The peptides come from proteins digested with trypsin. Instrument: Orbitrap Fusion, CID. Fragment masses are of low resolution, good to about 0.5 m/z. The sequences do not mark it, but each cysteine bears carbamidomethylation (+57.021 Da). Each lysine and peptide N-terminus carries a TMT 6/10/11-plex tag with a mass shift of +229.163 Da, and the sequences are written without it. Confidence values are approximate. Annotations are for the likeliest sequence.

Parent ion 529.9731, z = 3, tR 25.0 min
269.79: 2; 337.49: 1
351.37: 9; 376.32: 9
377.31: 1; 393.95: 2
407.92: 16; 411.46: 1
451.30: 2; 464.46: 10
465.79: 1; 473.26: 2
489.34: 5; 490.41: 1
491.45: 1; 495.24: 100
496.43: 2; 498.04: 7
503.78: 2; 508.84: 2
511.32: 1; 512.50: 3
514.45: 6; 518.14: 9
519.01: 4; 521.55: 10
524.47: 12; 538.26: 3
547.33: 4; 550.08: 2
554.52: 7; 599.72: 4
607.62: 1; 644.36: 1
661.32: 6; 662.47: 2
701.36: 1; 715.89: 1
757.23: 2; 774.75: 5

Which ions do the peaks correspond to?
b(4)^2 351.37 | y(1) 376.32 | y(1)+i 377.31 | b(5)^2 407.92 | b(6)^2 464.46 | b(7)^2 521.55 | b(3) 538.26 | y(3) 547.33 | b(8)^2 550.08 | y(4) 661.32 | y(4)+i 662.47

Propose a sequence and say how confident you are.
GNHYILNGNK
Assignment confidence: 99%